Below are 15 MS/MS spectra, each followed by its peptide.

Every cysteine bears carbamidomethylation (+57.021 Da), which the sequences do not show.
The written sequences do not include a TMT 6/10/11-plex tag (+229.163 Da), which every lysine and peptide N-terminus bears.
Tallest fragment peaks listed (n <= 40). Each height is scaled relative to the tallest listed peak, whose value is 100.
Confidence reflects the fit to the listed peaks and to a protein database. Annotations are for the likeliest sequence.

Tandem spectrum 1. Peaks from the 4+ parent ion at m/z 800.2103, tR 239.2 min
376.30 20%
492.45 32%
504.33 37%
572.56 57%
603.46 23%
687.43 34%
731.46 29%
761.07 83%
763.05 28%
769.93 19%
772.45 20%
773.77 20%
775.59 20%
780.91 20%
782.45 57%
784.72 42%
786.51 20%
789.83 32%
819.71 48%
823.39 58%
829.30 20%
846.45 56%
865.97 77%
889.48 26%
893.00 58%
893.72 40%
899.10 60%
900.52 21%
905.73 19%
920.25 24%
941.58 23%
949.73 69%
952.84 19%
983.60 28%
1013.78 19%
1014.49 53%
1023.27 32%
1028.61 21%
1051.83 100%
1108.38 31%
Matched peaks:
mz,ion
376.30,y1 +K
504.33,y2 +Q
603.46,y3 +V
731.46,y4 +Q
846.45,y5 +D
983.60,y6 +H
492.45,y6++
780.91,y11++
952.84,y20+++
1028.61,b5
572.56,b6++ +D
763.05,b9++ +FSF
819.71,b10++ +L
893.00,b11++ +F
949.73,b12++ +L
1023.27,b13++ +F
1051.83,b14++ +G
1108.38,b15++ +I
823.39,b17+++ +HD
865.97,b18+++ +Q
899.10,b19+++ +V
Putative peptide: LSQLKDFSFLFLFGIHDQVQK [0.99]
Molecular formula: C144[13C]12H240N31[15N]3O37 | Backbone bonds with an ion: 15 of 20 | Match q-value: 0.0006 | Precursor neutral mass: 3196.812 Da

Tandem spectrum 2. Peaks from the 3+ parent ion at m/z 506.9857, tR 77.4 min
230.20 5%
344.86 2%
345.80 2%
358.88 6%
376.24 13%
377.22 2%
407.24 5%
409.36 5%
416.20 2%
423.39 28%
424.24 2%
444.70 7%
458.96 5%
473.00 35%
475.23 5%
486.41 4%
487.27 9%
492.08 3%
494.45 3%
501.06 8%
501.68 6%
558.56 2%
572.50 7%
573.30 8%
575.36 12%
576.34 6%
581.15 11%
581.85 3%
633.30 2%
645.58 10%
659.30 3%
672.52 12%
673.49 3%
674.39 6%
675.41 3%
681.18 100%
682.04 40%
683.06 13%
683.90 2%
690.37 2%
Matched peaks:
mz,ion
376.24,y1 +K
575.36,y3 +AQ
674.39,y4 +V
581.15,y6++ +KE
423.39,b3++ +EKE
473.00,b4++ +V
487.27,y2-NH3
377.22,y1 iso1
576.34,y3 iso1
675.41,y4 iso1
Putative peptide: EKEVAQK [0.90]
Molecular formula: C59[13C]12H122N13[15N]3O19 | Backbone bonds with an ion: 4 of 6 | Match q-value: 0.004 | Precursor neutral mass: 1517.935 Da

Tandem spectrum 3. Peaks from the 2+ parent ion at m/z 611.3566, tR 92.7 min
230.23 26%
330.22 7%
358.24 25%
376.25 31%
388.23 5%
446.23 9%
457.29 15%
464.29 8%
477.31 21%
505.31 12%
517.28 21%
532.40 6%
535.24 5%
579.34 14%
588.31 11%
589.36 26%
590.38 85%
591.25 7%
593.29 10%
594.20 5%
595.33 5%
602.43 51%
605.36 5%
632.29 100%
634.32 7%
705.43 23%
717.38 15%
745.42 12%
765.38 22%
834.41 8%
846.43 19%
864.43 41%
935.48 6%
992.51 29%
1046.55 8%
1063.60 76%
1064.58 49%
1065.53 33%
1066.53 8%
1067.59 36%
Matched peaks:
mz,ion
376.25,y1 +K
477.31,y2 +T
590.38,y3 +I
705.43,y4 +D
834.41,y5 +E
935.48,y6 +T
388.23,b2 +GT
517.28,b3 +E
632.29,b4 +D
745.42,b5 +I
846.43,b6 +T
358.24,y1-H2O
717.38,a5
602.43,precursor-H2O++
591.25,y3 iso1
Putative peptide: GTEDITK [0.99]
Molecular formula: C47[13C]8H94N10[15N]2O18 | Backbone bonds with an ion: 6 of 6 | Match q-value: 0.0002 | Precursor neutral mass: 1220.699 Da

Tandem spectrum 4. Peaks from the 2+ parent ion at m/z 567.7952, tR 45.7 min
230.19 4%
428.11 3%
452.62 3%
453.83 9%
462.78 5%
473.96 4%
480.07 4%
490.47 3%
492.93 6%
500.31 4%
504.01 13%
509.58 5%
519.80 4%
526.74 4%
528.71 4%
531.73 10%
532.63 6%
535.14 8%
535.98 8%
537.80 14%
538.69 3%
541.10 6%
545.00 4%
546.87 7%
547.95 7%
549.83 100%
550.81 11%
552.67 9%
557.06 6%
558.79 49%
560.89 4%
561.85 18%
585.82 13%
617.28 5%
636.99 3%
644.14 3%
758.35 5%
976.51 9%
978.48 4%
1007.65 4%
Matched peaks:
mz,ion
535.14,b3 +FSA
558.79,precursor-H2O++
Putative peptide: FSAHGGSSR [0.90]
Molecular formula: C45[13C]4H76N15[15N]O15 | Backbone bonds with an ion: 1 of 8 | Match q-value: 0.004 | Precursor neutral mass: 1133.576 Da

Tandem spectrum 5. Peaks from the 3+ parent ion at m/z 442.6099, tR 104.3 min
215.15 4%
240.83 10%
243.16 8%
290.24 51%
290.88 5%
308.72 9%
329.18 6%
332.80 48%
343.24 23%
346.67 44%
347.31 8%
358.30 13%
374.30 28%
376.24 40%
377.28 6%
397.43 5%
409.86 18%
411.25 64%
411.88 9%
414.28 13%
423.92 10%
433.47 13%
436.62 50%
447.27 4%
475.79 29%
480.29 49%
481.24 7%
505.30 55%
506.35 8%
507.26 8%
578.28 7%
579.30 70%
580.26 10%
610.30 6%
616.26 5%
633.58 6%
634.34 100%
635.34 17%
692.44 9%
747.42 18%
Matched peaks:
mz,ion
376.24,y1 +K
505.30,y2 +E
634.34,y3 +E
747.42,y4 +I
374.30,y4++
423.92,y5++ +V
343.24,b1 +L
480.29,b2 +H
240.83,b2++
579.30,b3 +V
290.24,b3++
692.44,b4 +I
346.67,b4++
411.25,b5++ +E
475.79,b6++ +E
358.30,y1-H2O
616.26,y3-H2O
436.62,precursor-H2O+++
377.28,y1 iso1
481.24,b2 iso1
506.35,y2 iso1
580.26,b3 iso1
635.34,y3 iso1
Putative peptide: LHVIEEK [0.99]
Molecular formula: C55[13C]8H106N12[15N]2O16 | Backbone bonds with an ion: 6 of 6 | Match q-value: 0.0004 | Precursor neutral mass: 1324.808 Da

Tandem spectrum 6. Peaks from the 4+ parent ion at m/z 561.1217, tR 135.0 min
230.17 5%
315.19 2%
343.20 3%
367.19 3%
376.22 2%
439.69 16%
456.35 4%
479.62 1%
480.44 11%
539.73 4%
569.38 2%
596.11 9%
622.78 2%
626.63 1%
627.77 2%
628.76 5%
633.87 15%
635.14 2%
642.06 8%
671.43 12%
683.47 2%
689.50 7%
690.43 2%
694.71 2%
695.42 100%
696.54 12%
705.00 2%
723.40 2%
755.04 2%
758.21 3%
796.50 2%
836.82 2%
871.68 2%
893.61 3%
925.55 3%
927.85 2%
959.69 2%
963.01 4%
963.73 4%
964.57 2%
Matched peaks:
mz,ion
376.22,y1 +K
367.19,y2++ +K
959.69,y4 +PE
480.44,y4++
893.61,y10++
596.11,y10+++
633.87,y11+++ +I
343.20,b1 +L
456.35,b2 +I
569.38,b3 +L
683.47,b5 +GG
796.50,b6 +L
925.55,b7 +E
642.06,b8++ +K
755.04,b10++ +PE
Putative peptide: LILGGLEKPEKK [0.99]
Molecular formula: C93[13C]16H189N19[15N]4O25 | Backbone bonds with an ion: 9 of 11 | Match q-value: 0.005 | Precursor neutral mass: 2240.458 Da

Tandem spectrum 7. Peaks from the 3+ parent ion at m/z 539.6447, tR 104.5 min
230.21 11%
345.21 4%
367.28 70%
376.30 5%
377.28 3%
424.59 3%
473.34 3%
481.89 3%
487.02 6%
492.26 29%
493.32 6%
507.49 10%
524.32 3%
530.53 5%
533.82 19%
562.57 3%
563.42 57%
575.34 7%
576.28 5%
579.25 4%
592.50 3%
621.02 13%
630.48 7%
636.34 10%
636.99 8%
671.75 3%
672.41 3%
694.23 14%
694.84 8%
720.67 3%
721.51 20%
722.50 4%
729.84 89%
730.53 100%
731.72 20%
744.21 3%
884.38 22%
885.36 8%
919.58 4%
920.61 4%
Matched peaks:
mz,ion
367.28,y2++ +KK
481.89,y4++ +ND
563.42,y5++ +Y
621.02,y6++ +D
492.26,b2 +FD
884.38,b5 +YND
533.82,precursor-H2O+++
493.32,b2 iso1
885.36,b5 iso1
Putative peptide: FDYNDKK [0.99]
Molecular formula: C66[13C]12H120N13[15N]3O20 | Backbone bonds with an ion: 4 of 6 | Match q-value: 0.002 | Precursor neutral mass: 1615.912 Da

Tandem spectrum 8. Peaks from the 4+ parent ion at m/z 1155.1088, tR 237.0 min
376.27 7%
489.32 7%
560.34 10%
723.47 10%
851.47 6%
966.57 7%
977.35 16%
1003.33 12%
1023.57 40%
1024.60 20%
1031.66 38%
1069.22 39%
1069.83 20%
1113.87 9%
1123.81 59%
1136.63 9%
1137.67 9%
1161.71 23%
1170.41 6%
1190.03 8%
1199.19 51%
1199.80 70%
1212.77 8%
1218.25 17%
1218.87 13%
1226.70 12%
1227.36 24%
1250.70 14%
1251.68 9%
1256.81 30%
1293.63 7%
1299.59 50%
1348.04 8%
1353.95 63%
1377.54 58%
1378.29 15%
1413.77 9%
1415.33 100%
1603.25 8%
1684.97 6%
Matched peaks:
mz,ion
376.27,y1 +K
489.32,y2 +L
560.34,y3 +A
723.47,y4 +Y
851.47,y5 +Q
966.57,y6 +D
1023.57,y7 +G
1136.63,y8 +L
1250.70,y9 +N
1413.77,y10 +Y
1003.33,b13++
1031.66,b14++ +G
1170.41,b16++ +YN
1226.70,b17++ +L
1603.25,b23++
1069.22,b23+++
1199.19,b26+++ +YNL
1256.81,b28+++ +GD
1024.60,y7 iso1
1251.68,y9 iso1
Putative peptide: FPLFGGWKTHYIVGYNLPSYEYLYNLGDQYALK [0.90]
Molecular formula: C216[13C]12H325N44[15N]3O55 | Backbone bonds with an ion: 14 of 32 | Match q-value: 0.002 | Precursor neutral mass: 4616.406 Da

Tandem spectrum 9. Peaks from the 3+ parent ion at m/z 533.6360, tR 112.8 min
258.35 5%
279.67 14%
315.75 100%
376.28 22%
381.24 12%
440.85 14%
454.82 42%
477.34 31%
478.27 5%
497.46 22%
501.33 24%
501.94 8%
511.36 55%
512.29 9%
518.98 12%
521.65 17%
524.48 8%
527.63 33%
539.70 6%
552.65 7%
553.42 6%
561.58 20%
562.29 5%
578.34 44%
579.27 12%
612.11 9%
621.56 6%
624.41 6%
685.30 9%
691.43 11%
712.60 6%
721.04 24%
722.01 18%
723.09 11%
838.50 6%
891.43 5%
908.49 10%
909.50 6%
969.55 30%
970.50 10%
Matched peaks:
mz,ion
376.28,y1 +K
477.34,y2 +T
578.34,y3 +T
691.43,y4 +I
838.50,y5 +F
969.55,y6 +M
258.35,b2++ +RE
315.75,b3++ +D
381.24,b4++ +M
908.49,b5 +F
454.82,b5++
511.36,b6++ +I
562.29,b7++ +T
891.43,b5-NH3
527.63,precursor-H2O+++
478.27,y2 iso1
579.27,y3 iso1
909.50,b5 iso1
970.50,y6 iso1
Putative peptide: REDMFITTK [0.99]
Molecular formula: C65[13C]8H121N15[15N]2O20S | Backbone bonds with an ion: 7 of 8 | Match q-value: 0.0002 | Precursor neutral mass: 1597.886 Da

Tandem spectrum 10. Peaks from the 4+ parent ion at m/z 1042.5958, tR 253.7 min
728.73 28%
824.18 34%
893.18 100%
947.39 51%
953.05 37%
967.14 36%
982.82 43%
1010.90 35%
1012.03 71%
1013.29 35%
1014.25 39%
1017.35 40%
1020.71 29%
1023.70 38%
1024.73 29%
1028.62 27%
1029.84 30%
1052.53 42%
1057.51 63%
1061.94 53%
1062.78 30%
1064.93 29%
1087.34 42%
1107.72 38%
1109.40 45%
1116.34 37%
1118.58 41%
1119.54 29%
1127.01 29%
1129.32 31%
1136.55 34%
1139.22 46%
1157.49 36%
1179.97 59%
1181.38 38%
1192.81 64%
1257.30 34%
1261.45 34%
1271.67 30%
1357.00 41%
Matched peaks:
mz,ion
1061.94,y14++
1118.58,y15++ +L
1357.00,y19++
728.73,b9++
893.18,b12++ +SLE
1261.45,b18++
Putative peptide: FKNPPVNSLSLEFLTEFVISLEKLENDK [0.90]
Molecular formula: C182[13C]16H316N38[15N]4O54 | Backbone bonds with an ion: 5 of 27 | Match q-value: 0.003 | Precursor neutral mass: 4166.354 Da

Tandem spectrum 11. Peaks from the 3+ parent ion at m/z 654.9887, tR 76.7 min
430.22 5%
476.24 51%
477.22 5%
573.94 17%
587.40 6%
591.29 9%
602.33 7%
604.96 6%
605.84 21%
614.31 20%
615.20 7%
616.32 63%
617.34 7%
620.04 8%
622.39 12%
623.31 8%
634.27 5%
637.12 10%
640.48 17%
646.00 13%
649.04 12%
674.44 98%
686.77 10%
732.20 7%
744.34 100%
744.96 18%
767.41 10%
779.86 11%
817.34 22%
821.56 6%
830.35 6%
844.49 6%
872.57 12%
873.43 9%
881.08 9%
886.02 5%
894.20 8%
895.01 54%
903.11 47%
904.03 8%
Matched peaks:
mz,ion
476.24,y4
591.29,y5 +D
817.34,y7 +PE
674.44,y12++
767.41,y14++ +AD
430.22,b2 +AE
616.32,b4 +AD
573.94,b9++
686.77,b11++ +PE
744.34,b12++ +D
779.86,b13++ +A
830.35,b14++ +T
895.01,b15++ +E
821.56,b14-H2O++
886.02,b15-H2O++
649.04,precursor-H2O+++
477.22,y4 iso1
617.34,b4 iso1
Putative peptide: AEADSTSVRPEDATER [0.99]
Molecular formula: C76[13C]4H132N23[15N]O33 | Backbone bonds with an ion: 8 of 15 | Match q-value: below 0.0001 | Precursor neutral mass: 1961.944 Da

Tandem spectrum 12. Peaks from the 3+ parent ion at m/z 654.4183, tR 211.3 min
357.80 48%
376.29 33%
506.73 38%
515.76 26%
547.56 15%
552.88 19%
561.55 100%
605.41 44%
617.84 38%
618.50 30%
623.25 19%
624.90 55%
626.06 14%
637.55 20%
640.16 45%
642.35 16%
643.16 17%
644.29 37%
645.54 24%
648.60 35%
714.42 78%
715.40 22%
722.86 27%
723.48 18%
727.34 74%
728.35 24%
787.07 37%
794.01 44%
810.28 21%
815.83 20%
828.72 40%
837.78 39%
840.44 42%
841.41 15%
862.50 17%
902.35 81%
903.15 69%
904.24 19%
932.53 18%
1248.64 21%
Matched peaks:
mz,ion
727.34,y6
840.44,y7 +L
810.28,y14++
561.55,b8++
617.84,b9++ +L
722.86,b11++ +PL
787.07,b12++ +Q
837.78,b13++ +T
862.50,b6-NH3
828.72,b13-H2O++
648.60,precursor-H2O+++
728.35,y6 iso1
841.41,y7 iso1
Putative peptide: ILRPLGIELPLQTLR [0.90]
Molecular formula: C88[13C]4H162N23[15N]O22 | Backbone bonds with an ion: 6 of 14 | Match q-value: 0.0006 | Precursor neutral mass: 1960.233 Da

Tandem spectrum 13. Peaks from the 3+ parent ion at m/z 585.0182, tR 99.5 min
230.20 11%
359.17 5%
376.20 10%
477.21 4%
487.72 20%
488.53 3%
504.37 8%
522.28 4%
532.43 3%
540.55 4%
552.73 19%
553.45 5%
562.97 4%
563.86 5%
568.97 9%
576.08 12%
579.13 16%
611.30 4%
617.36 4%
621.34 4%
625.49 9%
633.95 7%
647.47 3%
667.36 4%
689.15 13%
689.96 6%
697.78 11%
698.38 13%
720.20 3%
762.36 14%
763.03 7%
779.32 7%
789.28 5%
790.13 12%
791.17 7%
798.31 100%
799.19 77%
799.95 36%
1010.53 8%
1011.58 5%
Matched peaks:
mz,ion
376.20,y1 +K
504.37,y2 +Q
617.36,y3 +L
487.72,y4++ +K
552.73,y5++ +E
633.95,y6++ +Y
698.38,y7++ +Q
779.32,b4
568.97,b5++ +K
625.49,b6++ +L
762.36,b4-NH3
689.15,y7-H2O++ or b7++
579.13,precursor-H2O+++
Putative peptide: EQYEKLQK [0.99]
Molecular formula: C71[13C]12H136N15[15N]3O22 | Backbone bonds with an ion: 7 of 7 | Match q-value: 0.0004 | Precursor neutral mass: 1752.033 Da

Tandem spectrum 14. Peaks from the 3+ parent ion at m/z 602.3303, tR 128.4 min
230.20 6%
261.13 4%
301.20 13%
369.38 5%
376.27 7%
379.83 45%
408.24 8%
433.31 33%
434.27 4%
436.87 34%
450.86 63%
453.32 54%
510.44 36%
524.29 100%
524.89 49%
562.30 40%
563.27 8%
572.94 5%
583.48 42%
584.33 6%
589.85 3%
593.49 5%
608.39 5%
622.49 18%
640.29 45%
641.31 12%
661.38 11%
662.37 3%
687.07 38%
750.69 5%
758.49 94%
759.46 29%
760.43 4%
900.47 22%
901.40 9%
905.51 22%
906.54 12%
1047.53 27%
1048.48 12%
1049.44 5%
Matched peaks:
mz,ion
376.27,y1 +K
433.31,y2 +G
562.30,y3 +E
661.38,y4 +V
758.49,y5 +P
379.83,y5++
905.51,y6 +F
453.32,y6++
583.48,y8++ +PY
640.29,b3 +LCH
369.38,b4++ +P
900.47,b5 +Y
450.86,b5++
1047.53,b6 +F
524.29,b6++
572.94,b7++ +P
622.49,b8++ +V
687.07,b9++ +E
434.27,y2 iso1
563.27,y3 iso1
641.31,b3 iso1
662.37,y4 iso1
759.46,y5 iso1
901.40,b5 iso1
906.54,y6 iso1
1048.48,b6 iso1
Putative peptide: LCHPYFPVEGK [0.99]
Molecular formula: C79[13C]8H131N17[15N]2O20S | Backbone bonds with an ion: 8 of 10 | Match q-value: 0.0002 | Precursor neutral mass: 1803.969 Da

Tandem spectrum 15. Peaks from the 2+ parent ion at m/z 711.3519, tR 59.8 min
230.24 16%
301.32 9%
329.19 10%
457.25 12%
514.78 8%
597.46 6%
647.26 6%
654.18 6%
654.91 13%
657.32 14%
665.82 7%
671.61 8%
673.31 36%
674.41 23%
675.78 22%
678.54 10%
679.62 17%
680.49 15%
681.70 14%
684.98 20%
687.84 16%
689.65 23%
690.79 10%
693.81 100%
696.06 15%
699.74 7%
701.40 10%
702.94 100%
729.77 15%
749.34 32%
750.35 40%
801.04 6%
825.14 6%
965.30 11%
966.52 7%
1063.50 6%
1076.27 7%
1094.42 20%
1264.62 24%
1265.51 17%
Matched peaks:
mz,ion
749.34,y6
965.30,y8 +TD
329.19,b1 +V
457.25,b2 +Q
673.31,b4 +TD
1076.27,y9-NH3
301.32,a1
Putative peptide: VQTDQTCANR [0.90]
Molecular formula: C53[13C]4H97N18[15N]O21S | Backbone bonds with an ion: 3 of 9 | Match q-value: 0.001 | Precursor neutral mass: 1420.689 Da

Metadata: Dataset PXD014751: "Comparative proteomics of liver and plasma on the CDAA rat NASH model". The sample derives from Rattus norvegicus. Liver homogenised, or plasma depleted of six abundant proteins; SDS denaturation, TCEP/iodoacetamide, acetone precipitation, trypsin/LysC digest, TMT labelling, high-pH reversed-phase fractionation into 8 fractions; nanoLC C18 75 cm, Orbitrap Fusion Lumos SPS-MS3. Sample details: strain: Han Wistar (RjHan:WI); time: 12 weeks on diet; diet: CDAA and CSAA animals mixed in one TMT plex. Proteins were digested with trypsin. Peptides were fragmented with CID and the spectra were recorded on Orbitrap Fusion Lumos. Expect fragment mass errors of up to 0.5 m/z.